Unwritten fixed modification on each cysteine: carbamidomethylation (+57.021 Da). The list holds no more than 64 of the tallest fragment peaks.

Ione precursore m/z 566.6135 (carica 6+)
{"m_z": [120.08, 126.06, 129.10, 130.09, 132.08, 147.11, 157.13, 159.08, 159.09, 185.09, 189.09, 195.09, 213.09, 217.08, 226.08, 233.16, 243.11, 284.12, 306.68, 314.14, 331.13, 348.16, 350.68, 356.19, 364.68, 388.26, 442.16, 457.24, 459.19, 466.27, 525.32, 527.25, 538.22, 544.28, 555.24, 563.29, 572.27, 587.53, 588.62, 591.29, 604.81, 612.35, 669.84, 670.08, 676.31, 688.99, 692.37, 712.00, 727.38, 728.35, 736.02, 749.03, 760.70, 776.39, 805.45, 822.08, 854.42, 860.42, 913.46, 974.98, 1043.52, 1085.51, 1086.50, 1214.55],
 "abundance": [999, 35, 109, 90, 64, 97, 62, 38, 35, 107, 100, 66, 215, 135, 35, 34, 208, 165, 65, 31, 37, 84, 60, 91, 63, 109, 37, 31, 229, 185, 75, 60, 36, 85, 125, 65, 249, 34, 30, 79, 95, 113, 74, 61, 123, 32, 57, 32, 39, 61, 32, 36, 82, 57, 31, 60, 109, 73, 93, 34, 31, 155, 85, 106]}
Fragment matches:
120.08: immonium F
129.10: y1-H2O+
130.09: y1-NH3+
147.11: y1+
159.09: immonium W
185.09: internal PD-CO
189.09: a2+
195.09: internal GH
213.09: internal PD
217.08: b2+
243.11: internal NQ
284.12: internal PDA
306.68: y6++
331.13: b3+
356.19: internal NQL
388.26: y4+
442.16: b4-NH3+
457.24: y8++
459.19: b4+
525.32: y5+
544.28: a5+
555.24: b5-NH3+
572.27: b5+
591.29: internal PDAIGH
612.35: y6+
676.31: y12++
727.38: y7+
760.70: y21+++
822.08: y23+++
854.42: y16++
860.42: y24+++
913.46: y8+
974.98: y18++
1043.52: y19++
1085.51: y10+
1214.55: y11+
Possible identities:
* SENQLFPDAIGHHIQGVTVHEGDWDSHGAIK - 0.99
PTMs: none
Elemental formula: C149H220N44O48
Calculated mass: 3393.6127 Da
Precursor mass error: +7.3 ppm
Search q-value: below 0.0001
Observed mass: 3393.637 Da
Residues the ladder does not order: S1-E2, F6-P7, A9-I10, G11-H12, I14-Q15, G16-V19, G22-D23, G28-I30

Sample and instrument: The sample comes from Arabidopsis thaliana. Soluble protein extracts from 6-day-old seedlings grown on plates with or without the plastid translation inhibitor lincomycin were analysed by DDA proteomics to find chloroplast transit peptide fragments. Wild type and gun1 mutants were compared; the runs here are wild type (Col-0) only. Experimental condition: strain: Col-0; genotype: wild type; material: seedlings (cotyledons); treatment: lincomycin; time: 6 days after sowing; extract: soluble protein fraction. Proteolytic enzyme: trypsin. Note that the instrument was Q Exactive.